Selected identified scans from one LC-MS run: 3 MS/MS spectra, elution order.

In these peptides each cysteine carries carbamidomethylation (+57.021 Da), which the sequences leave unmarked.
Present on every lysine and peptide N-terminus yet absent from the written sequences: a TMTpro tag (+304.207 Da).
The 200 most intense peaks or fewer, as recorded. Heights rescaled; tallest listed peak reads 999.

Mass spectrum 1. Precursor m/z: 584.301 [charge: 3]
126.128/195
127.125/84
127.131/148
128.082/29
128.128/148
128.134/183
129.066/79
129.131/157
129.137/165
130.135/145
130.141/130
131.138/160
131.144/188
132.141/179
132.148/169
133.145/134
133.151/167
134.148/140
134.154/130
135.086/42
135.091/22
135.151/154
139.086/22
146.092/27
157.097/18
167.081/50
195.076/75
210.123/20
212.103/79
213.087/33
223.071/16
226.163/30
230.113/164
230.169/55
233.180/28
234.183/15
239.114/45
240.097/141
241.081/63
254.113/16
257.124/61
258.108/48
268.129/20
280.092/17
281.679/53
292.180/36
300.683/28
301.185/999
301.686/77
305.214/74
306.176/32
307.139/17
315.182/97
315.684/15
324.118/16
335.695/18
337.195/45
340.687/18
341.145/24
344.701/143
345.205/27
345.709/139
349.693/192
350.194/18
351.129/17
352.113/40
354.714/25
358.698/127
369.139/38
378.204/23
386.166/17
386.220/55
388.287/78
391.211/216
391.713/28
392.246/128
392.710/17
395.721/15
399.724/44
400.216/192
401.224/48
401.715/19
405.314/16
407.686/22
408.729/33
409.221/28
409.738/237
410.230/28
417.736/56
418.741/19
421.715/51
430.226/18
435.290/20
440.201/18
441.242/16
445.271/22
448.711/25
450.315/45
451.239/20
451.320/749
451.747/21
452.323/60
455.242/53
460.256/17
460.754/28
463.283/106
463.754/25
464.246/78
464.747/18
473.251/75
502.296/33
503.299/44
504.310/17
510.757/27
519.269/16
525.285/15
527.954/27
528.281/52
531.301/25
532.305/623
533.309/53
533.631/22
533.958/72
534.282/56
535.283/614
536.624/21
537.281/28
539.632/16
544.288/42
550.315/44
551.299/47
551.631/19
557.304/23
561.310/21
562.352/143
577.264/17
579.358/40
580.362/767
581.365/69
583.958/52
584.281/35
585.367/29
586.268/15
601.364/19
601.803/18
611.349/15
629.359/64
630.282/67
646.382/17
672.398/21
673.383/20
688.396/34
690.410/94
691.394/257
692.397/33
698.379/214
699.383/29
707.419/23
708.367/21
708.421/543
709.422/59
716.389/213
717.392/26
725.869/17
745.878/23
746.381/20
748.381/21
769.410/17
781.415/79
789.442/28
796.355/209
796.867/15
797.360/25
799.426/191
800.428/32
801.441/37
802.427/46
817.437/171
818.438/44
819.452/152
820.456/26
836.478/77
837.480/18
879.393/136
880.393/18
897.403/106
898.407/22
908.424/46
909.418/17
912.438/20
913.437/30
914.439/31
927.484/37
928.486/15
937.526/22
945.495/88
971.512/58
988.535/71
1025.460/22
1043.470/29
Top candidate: SAS(ph)PSTQQEK
Conf.: 0.99
Modifications: phosphorylation on S3 | Elemental formula: C58[13C]14H122N15[15N]4O28P | Theoretical neutral mass: 1749.8795 Da | Order taken from the database: P4-S5
Marked peaks: 451.320 y1+; 226.163 y1++; 580.362 y2+; 708.421 y3+; 354.714 y3++; 836.478 y4+; 937.526 y5+; 561.310 y7++; 392.246 b1+; 463.283 b2+; 630.282 b3+; 1043.470 b7+; 562.352 y2-H2O+; 281.679 y2-H2O++; 690.410 y3-H2O+; 691.394 y3-NH3+; 345.709 y3-H2O++; 819.452 y4-NH3+; 409.738 y4-H2O++; 410.230 y4-NH3++; 460.256 y5-H2O++; 460.754 y5-NH3++; 445.271 b2-H2O+; 532.305 b3-H3PO4+; 629.359 b4-H3PO4+; 716.389 b5-H3PO4+; 796.355 b5-H2O+; 817.437 b6-H3PO4+; 897.403 b6-H2O+; 945.495 b7-H3PO4+; 1025.460 b7-H2O+; 435.290 a2+; 212.103 int. TQ-H2O; 230.113 int. TQ; 240.097 int. QE-H2O; 257.124 int. QQ; 258.108 int. QE; 386.166 int. QQE; 305.214 intact tag; 126.128 reporter; 127.125 reporter; 127.131 reporter; 128.128 reporter; 128.134 reporter; 129.131 reporter; 129.137 reporter; 130.135 reporter; 130.141 reporter; 131.138 reporter; 131.144 reporter; 132.141 reporter; 132.148 reporter; 133.145 reporter; 133.151 reporter; 134.148 reporter; 134.154 reporter; 135.151 reporter; 452.323 y1+ 13C; 533.309 b3-H3PO4+ 13C; 581.365 y2+ 13C; 692.397 y3-NH3+ 13C; 709.422 y3+ 13C; 717.392 b5-H3PO4+ 13C; 797.360 b5-H2O+ 13C; 818.438 b6-H3PO4+ 13C; 820.456 y4-NH3+ 13C; 837.480 y4+ 13C; 898.407 b6-H2O+ 13C

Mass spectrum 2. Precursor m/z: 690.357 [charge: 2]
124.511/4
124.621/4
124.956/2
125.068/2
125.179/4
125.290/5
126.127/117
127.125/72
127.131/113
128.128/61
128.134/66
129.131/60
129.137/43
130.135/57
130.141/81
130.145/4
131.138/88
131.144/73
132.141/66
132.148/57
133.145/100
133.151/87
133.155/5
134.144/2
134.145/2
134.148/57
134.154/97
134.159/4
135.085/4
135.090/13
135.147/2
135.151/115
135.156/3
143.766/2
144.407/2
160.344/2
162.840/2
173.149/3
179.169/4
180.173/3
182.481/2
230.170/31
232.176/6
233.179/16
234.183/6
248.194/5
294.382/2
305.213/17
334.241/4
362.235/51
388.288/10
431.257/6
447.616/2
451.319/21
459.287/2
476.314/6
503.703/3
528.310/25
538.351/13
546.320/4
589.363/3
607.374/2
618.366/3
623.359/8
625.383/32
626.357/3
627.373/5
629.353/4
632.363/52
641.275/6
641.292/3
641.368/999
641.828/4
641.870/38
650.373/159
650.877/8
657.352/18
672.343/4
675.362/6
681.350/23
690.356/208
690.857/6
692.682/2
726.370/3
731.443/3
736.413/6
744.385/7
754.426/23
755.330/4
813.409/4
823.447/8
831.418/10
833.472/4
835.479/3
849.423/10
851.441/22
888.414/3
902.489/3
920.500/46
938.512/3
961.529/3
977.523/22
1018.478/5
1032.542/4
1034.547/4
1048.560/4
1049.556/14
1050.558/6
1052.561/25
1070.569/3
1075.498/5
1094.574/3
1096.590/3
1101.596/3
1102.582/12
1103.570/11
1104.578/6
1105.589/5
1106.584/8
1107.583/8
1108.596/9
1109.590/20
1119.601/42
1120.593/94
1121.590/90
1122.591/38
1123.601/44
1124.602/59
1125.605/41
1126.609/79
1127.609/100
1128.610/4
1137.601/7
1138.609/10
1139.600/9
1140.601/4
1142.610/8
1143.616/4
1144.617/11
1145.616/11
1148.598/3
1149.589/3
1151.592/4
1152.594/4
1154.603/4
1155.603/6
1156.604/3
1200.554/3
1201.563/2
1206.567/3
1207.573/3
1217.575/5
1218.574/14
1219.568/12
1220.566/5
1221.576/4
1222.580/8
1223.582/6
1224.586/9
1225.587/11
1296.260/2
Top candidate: GPS(ph)ESSK
Conf.: 0.99
Modifications: phosphorylation on S3 | Elemental formula: C43[13C]14H97N10[15N]4O22P | Theoretical neutral mass: 1378.6991 Da | Order taken from the database: none
Marked peaks: 451.319 y1+; 538.351 y2+; 625.383 y3+; 754.426 y4+; 1018.478 y6+; 362.235 b1+; 459.287 b2+; 755.330 b4+; 607.374 y3-H2O+; 736.413 y4-H2O+; 823.447 y5-H3PO4+; 920.500 y6-H3PO4+; 528.310 b3-H3PO4+; 657.352 b4-H3PO4+; 744.385 b5-H3PO4+; 831.418 b6-H3PO4+; 334.241 a1+; 641.368 prec-H3PO4++; 681.350 prec-H2O++; 690.356 prec++; 305.213 intact tag; 126.127 reporter; 127.125 reporter; 127.131 reporter; 128.128 reporter; 128.134 reporter; 129.131 reporter; 129.137 reporter; 130.135 reporter; 130.141 reporter; 130.145 reporter; 131.138 reporter; 131.144 reporter; 132.141 reporter; 132.148 reporter; 133.145 reporter; 133.151 reporter; 133.155 reporter; 134.144 reporter; 134.145 reporter; 134.148 reporter; 134.154 reporter; 134.159 reporter; 135.147 reporter; 135.151 reporter; 135.156 reporter; 641.870 prec-H3PO4++ 13C; 690.857 prec++ 13C

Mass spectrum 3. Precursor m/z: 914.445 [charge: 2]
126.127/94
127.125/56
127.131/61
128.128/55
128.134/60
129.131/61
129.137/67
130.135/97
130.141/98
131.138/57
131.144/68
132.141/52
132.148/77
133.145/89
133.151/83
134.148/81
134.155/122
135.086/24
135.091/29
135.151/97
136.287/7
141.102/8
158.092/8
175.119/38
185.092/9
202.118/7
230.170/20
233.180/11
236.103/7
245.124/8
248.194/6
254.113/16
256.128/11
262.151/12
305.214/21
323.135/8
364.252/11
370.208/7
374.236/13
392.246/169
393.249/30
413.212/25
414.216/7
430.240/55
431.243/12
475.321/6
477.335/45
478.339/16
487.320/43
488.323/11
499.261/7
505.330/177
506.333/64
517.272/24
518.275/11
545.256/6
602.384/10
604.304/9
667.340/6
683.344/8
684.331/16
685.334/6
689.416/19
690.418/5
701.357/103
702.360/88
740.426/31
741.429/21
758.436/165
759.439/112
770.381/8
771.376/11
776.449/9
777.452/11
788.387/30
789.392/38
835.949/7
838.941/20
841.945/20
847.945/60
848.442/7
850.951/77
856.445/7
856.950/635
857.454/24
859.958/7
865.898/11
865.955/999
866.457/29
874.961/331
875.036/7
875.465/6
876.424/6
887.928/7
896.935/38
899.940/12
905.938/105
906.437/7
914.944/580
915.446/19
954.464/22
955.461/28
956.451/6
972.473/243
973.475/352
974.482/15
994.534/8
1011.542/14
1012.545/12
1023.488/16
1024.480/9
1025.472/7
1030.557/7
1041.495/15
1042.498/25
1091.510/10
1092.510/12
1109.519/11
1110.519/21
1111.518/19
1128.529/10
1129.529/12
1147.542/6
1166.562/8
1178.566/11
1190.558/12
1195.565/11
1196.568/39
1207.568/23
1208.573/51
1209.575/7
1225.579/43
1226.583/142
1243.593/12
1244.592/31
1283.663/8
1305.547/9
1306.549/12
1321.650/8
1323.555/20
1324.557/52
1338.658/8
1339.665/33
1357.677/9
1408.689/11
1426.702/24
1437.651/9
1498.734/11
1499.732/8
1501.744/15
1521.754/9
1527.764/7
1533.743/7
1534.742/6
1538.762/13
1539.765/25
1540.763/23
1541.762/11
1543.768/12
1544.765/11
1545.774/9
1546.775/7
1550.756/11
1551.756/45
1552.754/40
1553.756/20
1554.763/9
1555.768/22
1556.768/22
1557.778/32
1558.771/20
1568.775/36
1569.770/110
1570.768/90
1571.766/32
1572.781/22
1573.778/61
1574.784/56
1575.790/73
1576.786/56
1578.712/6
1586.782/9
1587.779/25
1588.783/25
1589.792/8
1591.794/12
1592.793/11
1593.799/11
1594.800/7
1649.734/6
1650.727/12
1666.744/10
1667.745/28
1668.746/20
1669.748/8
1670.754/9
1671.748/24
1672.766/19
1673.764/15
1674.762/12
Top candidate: SLPSS(ph)PSSPSSPASR
Conf.: 0.99
Modifications: phosphorylation on S5 | Elemental formula: C67[13C]7H124N19[15N]2O30P | Theoretical neutral mass: 1826.8736 Da | Order taken from the database: P6-S7, P12-A13
Marked peaks: 175.119 y1+; 262.151 y2+; 430.240 y4+; 517.272 y5+; 604.304 y6+; 701.357 y7+; 788.387 y8+; 972.473 y10+; 1323.555 y13+; 392.246 b1+; 505.330 b2+; 602.384 b3+; 689.416 b4+; 158.092 y1-NH3+; 245.124 y2-NH3+; 413.212 y4-NH3+; 499.261 y5-H2O+; 683.344 y7-H2O+; 684.331 y7-NH3+; 770.381 y8-H2O+; 954.464 y10-H2O+; 1041.495 y11-H3PO4+; 1128.529 y12-H3PO4+; 1225.579 y13-H3PO4+; 1305.547 y13-H2O+; 1338.658 y14-H3PO4+; 487.320 b2-H2O+; 758.436 b5-H3PO4+; 1109.519 b8-H2O+; 364.252 a1+; 477.335 a2+; 905.938 prec-NH3++; 256.128 int. SPA; 305.214 intact tag; 126.127 reporter; 127.125 reporter; 127.131 reporter; 128.128 reporter; 128.134 reporter; 129.131 reporter; 129.137 reporter; 130.135 reporter; 130.141 reporter; 131.138 reporter; 131.144 reporter; 132.141 reporter; 132.148 reporter; 133.145 reporter; 133.151 reporter; 134.148 reporter; 134.155 reporter; 135.151 reporter; 393.249 b1+ 13C; 414.216 y4-NH3+ 13C; 431.243 y4+ 13C; 478.339 a2+ 13C; 488.323 b2-H2O+ 13C; 506.333 b2+ 13C; 518.275 y5+ 13C; 685.334 y7-NH3+ 13C; 690.418 b4+ 13C; 702.360 y7+ 13C; 759.439 b5-H3PO4+ 13C; 906.437 prec-NH3++ 13C; 1129.529 y12-H3PO4+ 13C; 1306.549 y13-H2O+ 13C

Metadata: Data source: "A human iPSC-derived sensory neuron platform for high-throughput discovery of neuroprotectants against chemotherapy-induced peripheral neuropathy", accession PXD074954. Species sampled: Homo sapiens. Sample conditions: run type: fraction series; extract: Fe-NTA phosphopeptide enrichment; fraction: 14. Digestion of the proteins employed trypsin. MS2 spectra: HCD, acquired on Orbitrap Ascend.